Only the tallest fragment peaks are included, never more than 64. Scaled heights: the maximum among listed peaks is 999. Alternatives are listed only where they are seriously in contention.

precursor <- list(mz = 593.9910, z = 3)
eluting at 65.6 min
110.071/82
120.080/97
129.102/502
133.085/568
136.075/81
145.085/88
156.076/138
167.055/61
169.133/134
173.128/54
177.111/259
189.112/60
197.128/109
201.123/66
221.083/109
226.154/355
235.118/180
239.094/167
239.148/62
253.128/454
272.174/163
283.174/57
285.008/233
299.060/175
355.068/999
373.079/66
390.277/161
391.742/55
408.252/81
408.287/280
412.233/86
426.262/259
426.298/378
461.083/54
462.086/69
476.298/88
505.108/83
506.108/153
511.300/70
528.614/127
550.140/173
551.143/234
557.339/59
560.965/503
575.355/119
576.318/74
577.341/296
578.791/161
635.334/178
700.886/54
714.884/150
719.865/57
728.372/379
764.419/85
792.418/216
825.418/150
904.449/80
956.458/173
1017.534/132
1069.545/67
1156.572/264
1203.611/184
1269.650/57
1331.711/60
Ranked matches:
1) VPKWISIMTERSVPH [confident]
Mods: none
Molecular formula: C81H130N22O21S
Monoisotopic mass: 1778.9502 Da
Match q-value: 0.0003
Neutral mass: 1778.951 Da
Stretches of unproven order: T9-S12
Identified fragments:
110.071/82 <Imm-H>
120.080/97 <none>
129.102/502 <none>
133.085/568 <none>
136.075/81 <none>
145.085/88 <none>
156.076/138 <y1>
167.055/61 <none>
169.133/134 <a2>
173.128/54 <none>
177.111/259 <none>
189.112/60 <none>
197.128/109 <b2>
201.123/66 <none>
221.083/109 <none>
226.154/355 <none>
235.118/180 <y2-H2O>
239.094/167 <none>
239.148/62 <none>
253.128/454 <y2>
272.174/163 <none>
283.174/57 <none>
285.008/233 <none>
299.060/175 <none>
355.068/999 <none>
373.079/66 <none>
390.277/161 <none>
391.742/55 <none>
408.252/81 <none>
408.287/280 <none>
412.233/86 <internal PKW>
426.262/259 <none>
426.298/378 <none>
461.083/54 <none>
462.086/69 <none>
476.298/88 <none>
505.108/83 <none>
506.108/153 <none>
511.300/70 <b4>
528.614/127 <y13(3+)>
550.140/173 <none>
551.143/234 <none>
557.339/59 <none>
560.965/503 <y14(3+)>
575.355/119 <none>
576.318/74 <none>
577.341/296 <none>
578.791/161 <y10(2+)>
635.334/178 <y11(2+)>
700.886/54 <none>
714.884/150 <b12(2+)>
719.865/57 <y12-NH3(2+)>
728.372/379 <y12(2+)>
764.419/85 <b13(2+)>
792.418/216 <y13(2+)>
825.418/150 <y7>
904.449/80 <none>
956.458/173 <y8>
1017.534/132 <none>
1069.545/67 <y9>
1156.572/264 <y10>
1203.611/184 <none>
1269.650/57 <y11>
1331.711/60 <none>

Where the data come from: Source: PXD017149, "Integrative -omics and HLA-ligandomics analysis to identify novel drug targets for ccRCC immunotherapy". The analysed material came from Homo sapiens. Sample conditions: material: tumor tissue; clinical group: clear cell renal cell carcinoma; extract: HLA class II peptides (Tü39 and L243 immunoprecipitation). The peptides went into the measurement without being digested by a protease. The spectra come from LTQ Orbitrap, and fragmentation was by HCD.